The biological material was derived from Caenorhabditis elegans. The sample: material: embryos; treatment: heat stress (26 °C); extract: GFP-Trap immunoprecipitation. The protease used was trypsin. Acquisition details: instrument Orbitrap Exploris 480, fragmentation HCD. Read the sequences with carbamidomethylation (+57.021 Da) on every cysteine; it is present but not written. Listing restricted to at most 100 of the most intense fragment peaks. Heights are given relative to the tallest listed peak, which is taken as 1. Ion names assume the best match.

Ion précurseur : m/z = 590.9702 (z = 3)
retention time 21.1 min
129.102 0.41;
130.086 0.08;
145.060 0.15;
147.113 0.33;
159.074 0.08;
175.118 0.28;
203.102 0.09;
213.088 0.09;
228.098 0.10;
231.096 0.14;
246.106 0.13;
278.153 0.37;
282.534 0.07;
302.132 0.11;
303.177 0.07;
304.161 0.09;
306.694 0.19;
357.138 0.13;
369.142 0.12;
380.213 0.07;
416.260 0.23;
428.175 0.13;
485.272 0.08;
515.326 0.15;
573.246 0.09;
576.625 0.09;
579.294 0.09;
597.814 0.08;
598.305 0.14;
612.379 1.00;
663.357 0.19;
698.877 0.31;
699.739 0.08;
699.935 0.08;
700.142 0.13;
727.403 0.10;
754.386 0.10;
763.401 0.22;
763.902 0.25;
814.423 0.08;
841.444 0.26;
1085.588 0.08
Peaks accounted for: b2 = 145.060, int. GT = 159.074, y1 = 175.118, int. TE-CO = 203.102, int. DP = 213.088, b3-H2O = 228.098, int. TE = 231.096, b3 = 246.106, int. TEA = 302.132, y2 = 303.177, y5(2+) = 306.694, b4-H2O = 357.138, y3 = 416.260, b5-H2O = 428.175, y8(2+) = 485.272, y4 = 515.326, y10-H2O(2+) = 597.814, y10-NH3(2+) = 598.305, y5 = 612.379, y11(2+) = 663.357, y12(2+) = 698.877, y6 = 727.403, y13-H2O(2+) = 754.386, y13(2+) = 763.401, y13(2+) 13C = 763.902, y7 = 841.444
Plausible peptides:
* SGTEALQDKNDPVIQR (confidence 99%)
Chemical formula: C73H123N23O28 | Precursor error: -1.1 ppm | Backbone bonds with an ion: 12 of 15 | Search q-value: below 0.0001 | From protein: ASC-1 (trip-4, G5EDK1) | Neutral mass: 1769.889 Da